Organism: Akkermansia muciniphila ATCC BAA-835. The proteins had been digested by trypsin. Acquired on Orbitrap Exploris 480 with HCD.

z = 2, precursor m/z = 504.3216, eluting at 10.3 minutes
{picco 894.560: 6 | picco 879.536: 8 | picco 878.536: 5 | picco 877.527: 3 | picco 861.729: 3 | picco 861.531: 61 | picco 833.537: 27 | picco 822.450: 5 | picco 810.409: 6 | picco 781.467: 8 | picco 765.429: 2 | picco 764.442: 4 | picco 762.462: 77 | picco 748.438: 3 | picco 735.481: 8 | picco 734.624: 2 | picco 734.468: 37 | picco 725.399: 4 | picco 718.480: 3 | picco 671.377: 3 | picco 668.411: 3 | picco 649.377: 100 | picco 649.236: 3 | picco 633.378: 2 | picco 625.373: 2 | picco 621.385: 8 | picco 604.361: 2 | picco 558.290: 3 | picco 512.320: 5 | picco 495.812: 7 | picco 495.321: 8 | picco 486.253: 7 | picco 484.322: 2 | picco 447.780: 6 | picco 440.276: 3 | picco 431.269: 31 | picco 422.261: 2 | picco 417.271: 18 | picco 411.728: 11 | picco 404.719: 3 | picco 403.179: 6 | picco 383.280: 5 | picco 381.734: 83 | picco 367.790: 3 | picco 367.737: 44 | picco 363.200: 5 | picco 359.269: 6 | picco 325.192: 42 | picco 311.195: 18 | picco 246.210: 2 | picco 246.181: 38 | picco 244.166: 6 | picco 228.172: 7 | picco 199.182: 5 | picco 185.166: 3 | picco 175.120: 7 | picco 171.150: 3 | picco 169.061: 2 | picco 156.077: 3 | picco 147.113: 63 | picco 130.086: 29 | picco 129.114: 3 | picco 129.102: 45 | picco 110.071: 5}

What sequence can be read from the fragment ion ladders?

Neutral precursor mass: 1006.629 Da, from m/z 504.3216 at charge 2+.

y series, read from the C-terminus, beginning at water plus a proton (19.018):
y1 147.113: +128.095 = K
y2 246.181: +99.068 = V
y3 359.269: +113.088 = L/I
y5 625.373: +266.104 = possibly E + H
y6 781.467: +156.094 = R
y7 894.560: +113.093 = L/I
Mass difference, last y ion to MH+: 113.08 = L/I

The b ions, taken from the N-terminus, build up from a proton (1.007):
b? 383.280: +382.273 = an unresolved gap
b? 512.320: +129.040 = E
b? 649.377: +137.057 = H
b? 762.462: +113.085 = L/I
b? 861.531: +99.069 = V
Mass difference, last b ion to MH+ minus H2O: 128.09 = K

We match the spectrum to ILREHLVK, calculated mass 1006.629 Da. Note that the steps do not separate L from I.

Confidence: 99%
Peak labels:
110.071: imm H
129.102: y1-H2O
129.114: imm R
130.086: y1-NH3
147.113: y1
199.182: a2
228.172: y2-H2O
246.181: y2
325.192: b5^2+
359.269: y3
381.734: b6^2+
383.280: b3
422.261: b7-H2O^2+
431.269: b7^2+
447.780: y7^2+
484.322: a4
495.321: precursor-H2O^2+
495.812: precursor-NH3^2+
512.320: b4
621.385: a5
625.373: y5
649.377: b5
734.468: a6
762.462: b6
764.442: y6-NH3
781.467: y6
833.537: a7
861.531: b7
877.527: y7-NH3
894.560: y7